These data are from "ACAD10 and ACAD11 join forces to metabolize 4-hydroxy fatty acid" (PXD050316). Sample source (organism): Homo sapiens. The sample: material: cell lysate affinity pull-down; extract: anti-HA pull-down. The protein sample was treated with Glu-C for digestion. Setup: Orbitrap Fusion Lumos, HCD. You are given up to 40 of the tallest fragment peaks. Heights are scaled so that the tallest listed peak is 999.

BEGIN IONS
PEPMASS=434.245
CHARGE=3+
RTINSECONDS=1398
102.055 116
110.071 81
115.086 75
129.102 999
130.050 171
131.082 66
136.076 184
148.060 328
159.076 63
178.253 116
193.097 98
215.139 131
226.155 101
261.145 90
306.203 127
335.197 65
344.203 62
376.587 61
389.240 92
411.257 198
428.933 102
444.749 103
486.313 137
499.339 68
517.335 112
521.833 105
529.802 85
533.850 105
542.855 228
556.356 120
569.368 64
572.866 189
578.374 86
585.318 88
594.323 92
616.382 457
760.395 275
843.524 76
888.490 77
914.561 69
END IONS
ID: IEGLKGQRASLE [0.99]
Modified residues: none
Formula: C55H97N17O19
Calculated mass: 1299.7147 Da
Share of listed intensity explained: 27%
Bond coverage: 6 of 11
Protein's organism: Homo sapiens
Labelled peaks:
102.055: E immonium
130.050: y1-H2O
148.060: y1
215.139: a2
261.145: y2
444.749: y8++
529.802: y10++
585.318: y11-H2O++
594.323: y11++
760.395: y7
888.490: y8